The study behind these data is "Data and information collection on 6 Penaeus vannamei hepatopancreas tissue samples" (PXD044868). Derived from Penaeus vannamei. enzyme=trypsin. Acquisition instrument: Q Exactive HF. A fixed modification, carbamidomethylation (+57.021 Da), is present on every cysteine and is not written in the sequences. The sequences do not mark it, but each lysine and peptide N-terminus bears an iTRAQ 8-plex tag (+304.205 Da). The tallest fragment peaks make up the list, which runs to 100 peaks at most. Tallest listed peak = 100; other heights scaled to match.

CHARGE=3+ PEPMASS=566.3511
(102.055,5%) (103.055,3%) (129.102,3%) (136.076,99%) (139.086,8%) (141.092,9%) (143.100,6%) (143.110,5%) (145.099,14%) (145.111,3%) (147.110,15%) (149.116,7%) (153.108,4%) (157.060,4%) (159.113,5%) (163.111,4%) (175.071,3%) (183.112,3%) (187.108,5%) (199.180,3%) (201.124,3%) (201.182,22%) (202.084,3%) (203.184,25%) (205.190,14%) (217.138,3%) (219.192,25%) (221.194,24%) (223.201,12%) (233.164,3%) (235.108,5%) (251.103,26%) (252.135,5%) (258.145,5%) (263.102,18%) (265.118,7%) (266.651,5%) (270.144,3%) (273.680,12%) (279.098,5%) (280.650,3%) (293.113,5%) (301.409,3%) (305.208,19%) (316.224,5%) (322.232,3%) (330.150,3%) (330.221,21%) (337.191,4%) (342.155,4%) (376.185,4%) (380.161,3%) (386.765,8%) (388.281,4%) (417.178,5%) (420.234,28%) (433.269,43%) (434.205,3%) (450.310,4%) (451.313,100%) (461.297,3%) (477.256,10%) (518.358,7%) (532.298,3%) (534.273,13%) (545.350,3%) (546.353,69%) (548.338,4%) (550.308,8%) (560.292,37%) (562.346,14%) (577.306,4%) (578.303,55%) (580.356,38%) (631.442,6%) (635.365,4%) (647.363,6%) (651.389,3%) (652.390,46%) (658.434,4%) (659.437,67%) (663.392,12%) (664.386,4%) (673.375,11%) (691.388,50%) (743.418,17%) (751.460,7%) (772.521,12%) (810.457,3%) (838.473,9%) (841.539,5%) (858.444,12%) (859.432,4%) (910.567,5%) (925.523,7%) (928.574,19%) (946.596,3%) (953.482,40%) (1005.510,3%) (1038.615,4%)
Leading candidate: QLIISSVSNK (0.99)
Mods: only the fixed ones
Monoisotopic mass: 1696.0344 Da
Backbone bonds with an ion: 7 of 9
Protein's organism: Penaeus vannamei
Order not fixed by the main ion series: S8-N9
Peaks accounted for: 451.313 y1, 652.390 y3, 751.460 y4, 925.523 y6, 1038.615 y7, 433.269 b1, 546.353 b2, 659.437 b3, 772.521 b4, 946.596 b6, 548.338 y2-NH3, 635.365 y3-NH3, 841.539 b5-H2O, 928.574 b6-H2O, 518.358 a2, 631.442 a3